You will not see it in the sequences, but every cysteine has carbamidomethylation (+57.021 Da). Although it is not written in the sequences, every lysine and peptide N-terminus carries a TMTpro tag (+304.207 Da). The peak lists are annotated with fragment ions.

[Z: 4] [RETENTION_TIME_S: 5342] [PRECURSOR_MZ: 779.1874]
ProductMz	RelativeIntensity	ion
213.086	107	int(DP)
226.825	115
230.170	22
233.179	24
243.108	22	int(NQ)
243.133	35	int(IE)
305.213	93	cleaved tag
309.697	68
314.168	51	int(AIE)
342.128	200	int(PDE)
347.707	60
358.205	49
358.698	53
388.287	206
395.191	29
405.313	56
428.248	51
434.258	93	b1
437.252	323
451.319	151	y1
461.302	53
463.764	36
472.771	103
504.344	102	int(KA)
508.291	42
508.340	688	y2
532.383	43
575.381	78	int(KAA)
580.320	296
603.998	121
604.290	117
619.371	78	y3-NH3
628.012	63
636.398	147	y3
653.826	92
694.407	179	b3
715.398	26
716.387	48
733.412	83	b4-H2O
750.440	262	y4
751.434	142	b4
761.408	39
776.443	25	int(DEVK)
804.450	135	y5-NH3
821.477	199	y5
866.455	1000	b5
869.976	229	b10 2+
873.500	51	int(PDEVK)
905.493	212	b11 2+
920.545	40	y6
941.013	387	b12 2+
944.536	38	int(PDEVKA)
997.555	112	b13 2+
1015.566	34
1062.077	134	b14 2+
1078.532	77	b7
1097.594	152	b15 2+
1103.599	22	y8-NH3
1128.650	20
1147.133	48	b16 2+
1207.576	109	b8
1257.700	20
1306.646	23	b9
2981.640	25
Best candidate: EFIGDPDEVKAAIEAVANQGK
Chance of being right: 0.99
Other possibilities: none in contention
Mods: only the fixed ones
Elemental formula: C120[13C]21H228N28[15N]6O43
Calculated mass: 3112.7226 Da
Bonds covered: 18 of 20
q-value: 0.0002
Organism: Bdellovibrio bacteriovorus
Neutral mass: 3112.720 Da

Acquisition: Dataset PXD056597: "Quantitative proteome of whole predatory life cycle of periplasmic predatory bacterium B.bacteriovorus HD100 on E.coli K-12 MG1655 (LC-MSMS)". The sample is from Bdellovibrio bacteriovorus HD100. The sample: strain: HD100 and K-12 MG1655; material: cell pellet; genotype: wild type; medium: Ca/HEPES buffer. The proteins had been digested by trypsin. Instrument | Orbitrap Fusion Lumos.